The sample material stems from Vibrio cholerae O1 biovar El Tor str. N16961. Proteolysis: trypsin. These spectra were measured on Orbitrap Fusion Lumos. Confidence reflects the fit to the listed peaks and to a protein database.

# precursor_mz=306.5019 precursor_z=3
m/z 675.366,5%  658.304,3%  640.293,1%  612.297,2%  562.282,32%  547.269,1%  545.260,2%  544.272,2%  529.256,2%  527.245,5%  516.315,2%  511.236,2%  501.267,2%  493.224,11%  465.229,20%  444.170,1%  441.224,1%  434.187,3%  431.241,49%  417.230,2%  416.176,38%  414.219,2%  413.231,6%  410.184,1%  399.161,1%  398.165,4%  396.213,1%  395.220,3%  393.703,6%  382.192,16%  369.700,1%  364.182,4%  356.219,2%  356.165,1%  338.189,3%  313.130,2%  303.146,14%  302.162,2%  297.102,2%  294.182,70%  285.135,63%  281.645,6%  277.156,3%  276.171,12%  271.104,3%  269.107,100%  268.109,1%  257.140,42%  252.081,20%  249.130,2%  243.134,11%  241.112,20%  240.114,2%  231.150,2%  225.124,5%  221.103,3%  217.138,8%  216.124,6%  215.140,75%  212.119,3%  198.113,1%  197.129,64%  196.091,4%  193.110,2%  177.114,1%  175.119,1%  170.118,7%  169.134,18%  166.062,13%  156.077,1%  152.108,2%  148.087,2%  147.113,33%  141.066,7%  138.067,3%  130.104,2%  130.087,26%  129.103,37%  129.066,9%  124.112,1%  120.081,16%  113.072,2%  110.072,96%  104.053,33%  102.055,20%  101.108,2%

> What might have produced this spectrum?
IELMHFK
Reliability: 99%
Could also be: none in contention

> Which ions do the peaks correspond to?
y1 (147.11) | y2 (294.18) | y3 (431.24) | y3^2+ (216.12) | y4 (562.28) | y4^2+ (281.65) | y5 (675.37) | y5^2+ (338.19) | b2 (243.13) | b3 (356.22) | y1-18 (129.10) | y1-17 (130.09) | y2-18 (276.17) | y2-17 (277.16) | y3-18 (413.23) | y3-17 (414.22) | y4-18 (544.27) | y4-17 (545.26) | y6-18^2+ (393.70) | b2-18 (225.12) | a2 (215.14) | int. MH-28 (241.11) | int. HF-28 (257.14) | int. MH (269.11) | int. HF (285.14) | int. LMH (382.19) | int. MHF (416.18) | int. ELMH (511.24) | K immonium (101.11) | E immonium (102.06) | M immonium (104.05) | H immonium (110.07) | F immonium (120.08)

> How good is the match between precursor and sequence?
Calc. m/z 306.5020, error -0.2 ppm.